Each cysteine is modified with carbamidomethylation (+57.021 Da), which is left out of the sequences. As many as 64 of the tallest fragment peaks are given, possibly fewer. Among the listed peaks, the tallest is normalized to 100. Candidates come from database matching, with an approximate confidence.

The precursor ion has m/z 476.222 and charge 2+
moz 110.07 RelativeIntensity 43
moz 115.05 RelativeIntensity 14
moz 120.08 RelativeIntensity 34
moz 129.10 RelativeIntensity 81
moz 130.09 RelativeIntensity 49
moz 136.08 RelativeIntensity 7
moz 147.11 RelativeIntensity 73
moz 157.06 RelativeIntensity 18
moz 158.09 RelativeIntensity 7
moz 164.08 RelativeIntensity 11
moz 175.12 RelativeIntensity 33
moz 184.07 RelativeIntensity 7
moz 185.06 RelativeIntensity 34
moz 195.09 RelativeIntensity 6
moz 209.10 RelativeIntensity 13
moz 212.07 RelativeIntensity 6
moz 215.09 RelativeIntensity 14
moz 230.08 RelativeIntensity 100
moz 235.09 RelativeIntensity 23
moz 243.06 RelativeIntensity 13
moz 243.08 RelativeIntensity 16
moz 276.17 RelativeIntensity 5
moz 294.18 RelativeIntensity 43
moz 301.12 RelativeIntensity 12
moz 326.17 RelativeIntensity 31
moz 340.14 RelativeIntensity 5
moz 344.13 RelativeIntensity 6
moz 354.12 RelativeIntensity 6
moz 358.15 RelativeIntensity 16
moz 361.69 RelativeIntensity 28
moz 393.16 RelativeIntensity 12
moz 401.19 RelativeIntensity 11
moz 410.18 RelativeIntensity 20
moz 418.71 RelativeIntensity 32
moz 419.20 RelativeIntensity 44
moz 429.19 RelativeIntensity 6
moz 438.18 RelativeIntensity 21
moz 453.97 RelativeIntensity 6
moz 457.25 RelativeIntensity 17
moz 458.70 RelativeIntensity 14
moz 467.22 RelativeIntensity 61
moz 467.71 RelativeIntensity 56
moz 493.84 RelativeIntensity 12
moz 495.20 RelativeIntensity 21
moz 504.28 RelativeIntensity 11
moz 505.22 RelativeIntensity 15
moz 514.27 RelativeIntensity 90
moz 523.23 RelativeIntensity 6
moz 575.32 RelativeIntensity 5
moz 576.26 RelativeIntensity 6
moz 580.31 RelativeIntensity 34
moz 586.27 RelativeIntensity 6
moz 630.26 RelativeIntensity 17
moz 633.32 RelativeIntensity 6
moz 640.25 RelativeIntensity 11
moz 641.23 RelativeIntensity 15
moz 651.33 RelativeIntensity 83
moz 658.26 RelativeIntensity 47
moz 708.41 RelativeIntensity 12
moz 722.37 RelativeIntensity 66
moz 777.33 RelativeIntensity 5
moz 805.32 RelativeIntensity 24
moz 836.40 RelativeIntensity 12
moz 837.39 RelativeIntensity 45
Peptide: N(deam)NAHGYFK - tentative; NN(deam)AHGYFK - doubtful
From protein: Protein kinase C-binding protein NELL2 (NELL2, Q99435) | Location: 195-202 | Observed mass: 950.429 Da
Ions assigned (best match): 110.07 is imm H, 120.08 is imm F, 129.10 is y1-H2O, 130.09 is y1-NH3, 136.08 is imm Y, 147.11 is y1, 195.09 is int(HG), 209.10 is int(AH), 212.07 is b2-H2O, 230.08 is b2, 276.17 is y2-H2O, 294.18 is y2, 301.12 is b3, 326.17 is y5++, 358.15 is int(HGY), 361.69 is y6++, 418.71 is y7++, 429.19 is int(AHGY), 438.18 is b4, 457.25 is y3, 467.22 is parent-H2O++, 467.71 is parent-NH3++, 495.20 is b5, 505.22 is int(HGYF), 514.27 is y4, 630.26 is a6, 640.25 is b6-H2O, 641.23 is b6-NH3, 651.33 is y5, 658.26 is b6, 722.37 is y6, 836.40 is y7

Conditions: Organism of origin: Homo sapiens. Proteolysis was carried out with trypsin. Fragmentation = HCD.